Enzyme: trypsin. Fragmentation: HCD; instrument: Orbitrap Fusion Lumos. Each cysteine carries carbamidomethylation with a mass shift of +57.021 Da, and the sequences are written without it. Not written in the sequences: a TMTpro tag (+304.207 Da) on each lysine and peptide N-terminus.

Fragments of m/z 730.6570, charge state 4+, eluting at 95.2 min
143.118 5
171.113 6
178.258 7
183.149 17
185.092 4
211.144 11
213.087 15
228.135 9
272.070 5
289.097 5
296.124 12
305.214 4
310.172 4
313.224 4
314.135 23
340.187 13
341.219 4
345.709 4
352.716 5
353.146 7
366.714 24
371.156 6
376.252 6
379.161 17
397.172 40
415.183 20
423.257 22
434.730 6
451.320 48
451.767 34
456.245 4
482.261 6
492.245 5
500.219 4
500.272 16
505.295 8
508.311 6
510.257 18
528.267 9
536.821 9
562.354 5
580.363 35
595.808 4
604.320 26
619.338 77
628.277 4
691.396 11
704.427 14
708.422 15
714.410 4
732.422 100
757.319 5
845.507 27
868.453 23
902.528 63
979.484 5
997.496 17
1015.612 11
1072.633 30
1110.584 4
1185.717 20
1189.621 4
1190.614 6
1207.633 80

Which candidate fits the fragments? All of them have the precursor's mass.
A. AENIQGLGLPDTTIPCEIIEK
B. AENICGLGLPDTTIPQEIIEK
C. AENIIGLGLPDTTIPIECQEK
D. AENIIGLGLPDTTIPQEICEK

Option C. Compare the matched b and y ions: 6 for A, 6 for B, 18 for C and 14 for D.

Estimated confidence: firm, 99%
Annotation: y1 = 451.32 | y2 = 580.36 | y3 = 708.42 | y4 = 868.45 | y4++ = 434.73 | y5 = 997.50 | y6 = 1110.58 | y7 = 1207.63 | y7++ = 604.32 | b1 = 376.25 | b2 = 505.30 | b3 = 619.34 | b4 = 732.42 | b5 = 845.51 | b6 = 902.53 | b7 = 1015.61 | b8 = 1072.63 | b9 = 1185.72 | y2-H2O = 562.35 | y3-NH3 = 691.40 | y3-H2O++ = 345.71 | y5-H2O = 979.48 | y7-H2O = 1189.62 | y7-NH3 = 1190.61 | y7-NH3++ = 595.81 | b4-H2O = 714.41 | a4 = 704.43 | internal IG-CO = 143.12 | internal IG = 171.11 | internal LP-CO = 183.15 | internal PD-CO = 185.09 | internal LP = 211.14 | internal PD = 213.09 | internal NI = 228.14 | internal CQ = 289.10 | internal PDT-H2O = 296.12 | internal PDT = 314.14 | internal PIE = 340.19 | internal NII = 341.22 | internal PDTT = 415.18 | internal PIEC = 500.22 | internal PDTTI = 528.27 | internal PIECQ = 628.28 | internal PIECQE = 757.32 | tag ion = 305.21